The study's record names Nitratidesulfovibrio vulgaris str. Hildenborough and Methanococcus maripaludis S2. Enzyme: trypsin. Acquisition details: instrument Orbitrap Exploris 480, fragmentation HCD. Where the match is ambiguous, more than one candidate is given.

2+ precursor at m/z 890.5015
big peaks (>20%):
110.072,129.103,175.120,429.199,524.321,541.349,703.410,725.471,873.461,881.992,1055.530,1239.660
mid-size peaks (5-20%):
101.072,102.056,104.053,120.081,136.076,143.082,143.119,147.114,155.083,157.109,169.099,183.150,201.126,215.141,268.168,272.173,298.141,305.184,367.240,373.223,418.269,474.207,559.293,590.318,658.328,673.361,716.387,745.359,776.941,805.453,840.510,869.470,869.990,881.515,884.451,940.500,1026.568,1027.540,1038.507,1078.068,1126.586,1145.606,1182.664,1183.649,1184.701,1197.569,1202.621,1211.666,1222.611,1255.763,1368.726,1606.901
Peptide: RLAAWGVGEDAIPGLVR, high, 99%
Modifications: none | Formula: C80H130N24O22 | Monoisotopic mass: 1778.9792 Da | Precursor error: +5.2 ppm | Matched intensity: 56% | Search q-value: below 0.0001 | Protein match: Alcohol dehydrogenase, iron-containing (DVU_2905, Q727F0) | Precursor neutral mass: 1778.988 Da | Order not fixed by the main ion series: R1-A4, G6-V7, G8-E9, P13-V16
Fragment matches:
mz,ion
102.06,imm(E)
143.08,int. AA
155.08,int. PG
157.11,y1-H2O
175.12,y1
268.17,int. IPG
429.20,int. EDAI
524.32,y5-NH3
541.35,y5
725.47,y7
840.51,y8
881.99,prec-NH3++
940.50,b9
1026.57,y10
1027.54,a10
1038.51,b10-NH3
1055.53,b10
1126.59,b11
1182.66,y12
1211.67,a12
1222.61,b12-NH3
1239.66,b12
1368.73,y13